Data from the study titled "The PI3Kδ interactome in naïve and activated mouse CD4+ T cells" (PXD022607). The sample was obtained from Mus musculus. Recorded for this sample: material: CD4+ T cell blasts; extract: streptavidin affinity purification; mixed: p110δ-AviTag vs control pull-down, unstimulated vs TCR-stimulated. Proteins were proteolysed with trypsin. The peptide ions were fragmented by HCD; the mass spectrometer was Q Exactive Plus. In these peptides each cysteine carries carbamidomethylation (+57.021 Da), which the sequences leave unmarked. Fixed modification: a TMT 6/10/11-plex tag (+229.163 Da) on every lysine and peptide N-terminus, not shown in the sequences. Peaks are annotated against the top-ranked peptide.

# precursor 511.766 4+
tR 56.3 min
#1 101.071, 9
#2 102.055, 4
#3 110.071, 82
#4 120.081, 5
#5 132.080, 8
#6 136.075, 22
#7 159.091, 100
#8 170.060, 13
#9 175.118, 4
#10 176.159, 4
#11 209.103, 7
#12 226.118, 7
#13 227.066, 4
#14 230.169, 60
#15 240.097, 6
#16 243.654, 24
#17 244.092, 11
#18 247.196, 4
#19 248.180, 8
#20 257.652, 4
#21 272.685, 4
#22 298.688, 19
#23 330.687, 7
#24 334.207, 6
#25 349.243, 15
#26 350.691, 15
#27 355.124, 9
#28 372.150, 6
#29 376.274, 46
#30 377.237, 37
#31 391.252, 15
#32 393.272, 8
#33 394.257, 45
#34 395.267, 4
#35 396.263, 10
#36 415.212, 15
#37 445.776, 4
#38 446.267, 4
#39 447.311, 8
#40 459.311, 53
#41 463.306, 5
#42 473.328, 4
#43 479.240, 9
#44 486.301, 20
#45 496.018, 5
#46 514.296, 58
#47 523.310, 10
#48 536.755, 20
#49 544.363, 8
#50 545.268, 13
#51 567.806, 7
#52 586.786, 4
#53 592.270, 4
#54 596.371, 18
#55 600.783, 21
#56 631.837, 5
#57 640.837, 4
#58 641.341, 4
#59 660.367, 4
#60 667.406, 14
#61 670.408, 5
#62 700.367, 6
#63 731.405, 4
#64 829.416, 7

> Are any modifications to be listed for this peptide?
Yes - oxidation on M11.

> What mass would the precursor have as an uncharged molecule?
From (m/z − 1.00728) × 4 we get 2043.035 Da.

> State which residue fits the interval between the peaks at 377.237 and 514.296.
Gap of 137.059 observed, consistent with residue mass 137.059 for histidine (H).

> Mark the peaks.
101.071: Q immonium
102.055: E immonium
110.071: H immonium
120.081: F immonium
159.091: W immonium
209.103: int AH
230.169: whole tag
244.092: int QD
257.652: b2^2
298.688: y3-CH4SO^2
330.687: y3^2
349.243: a1
350.691: b3^2
372.150: int QDQ
376.274: y1
377.237: b1
415.212: b4^2
459.311: y2-CH4SO
479.240: b5^2
486.301: a2
514.296: b2
523.310: y2
536.755: b6^2
592.270: b7-NH3^2
596.371: y3-CH4SO
600.783: b7^2
660.367: y3
667.406: y4-CH4SO
731.405: y4
829.416: b4

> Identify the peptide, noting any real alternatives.
FHWEQDQIAHM[Oxidation]K
Certainty: 0.99

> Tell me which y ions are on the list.
y1, y2, y3 and y4.